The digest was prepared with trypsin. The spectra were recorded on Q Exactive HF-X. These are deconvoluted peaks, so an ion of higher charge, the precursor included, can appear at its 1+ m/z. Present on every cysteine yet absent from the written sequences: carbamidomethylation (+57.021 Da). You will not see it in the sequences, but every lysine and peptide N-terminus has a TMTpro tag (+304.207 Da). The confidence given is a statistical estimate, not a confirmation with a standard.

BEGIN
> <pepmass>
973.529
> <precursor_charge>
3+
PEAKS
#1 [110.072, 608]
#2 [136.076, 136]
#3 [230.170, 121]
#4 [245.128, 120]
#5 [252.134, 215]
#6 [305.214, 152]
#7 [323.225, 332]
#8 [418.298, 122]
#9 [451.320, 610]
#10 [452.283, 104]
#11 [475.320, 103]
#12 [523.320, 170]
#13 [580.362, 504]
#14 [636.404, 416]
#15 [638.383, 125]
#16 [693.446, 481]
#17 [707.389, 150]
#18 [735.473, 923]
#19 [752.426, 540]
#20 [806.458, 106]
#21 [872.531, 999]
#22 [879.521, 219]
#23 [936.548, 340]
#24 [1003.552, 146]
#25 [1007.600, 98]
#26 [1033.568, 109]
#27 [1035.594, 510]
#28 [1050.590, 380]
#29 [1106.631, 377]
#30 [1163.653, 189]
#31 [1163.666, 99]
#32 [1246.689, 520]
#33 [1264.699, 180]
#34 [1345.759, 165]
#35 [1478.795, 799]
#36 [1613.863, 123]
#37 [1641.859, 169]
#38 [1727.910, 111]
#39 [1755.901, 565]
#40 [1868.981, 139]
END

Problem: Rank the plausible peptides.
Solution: FALVHYAGTVDYNINGWLEK (99%)

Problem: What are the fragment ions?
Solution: y1 451.320 | y2 580.362 | y3 693.446 | y4 879.521 | y5 936.548 | y6 1050.590 | y7 1163.666 | b1 452.283 | b2 523.320 | b3 636.404 | b4 735.473 | b5 872.531 | b6 1035.594 | b7 1106.631 | b8 1163.653 | b9 1264.699 | b11 1478.795 | b12 1641.859 | b13 1755.901 | b14 1868.981 | y6-NH3 1033.568 | b9-H2O 1246.689 | b10-H2O 1345.759 | a6 1007.600 | a12 1613.863 | a13 1727.910 | imm(H) 110.072 | imm(Y) 136.076 | tag ion 305.214

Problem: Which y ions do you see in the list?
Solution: y1, y2, y3, y4, y5, y6 and y7.

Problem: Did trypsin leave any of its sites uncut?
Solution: No, none.

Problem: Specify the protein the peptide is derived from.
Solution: Myosin-6 (LOC103065347, A0A9F5JBQ6), residues 549 to 568.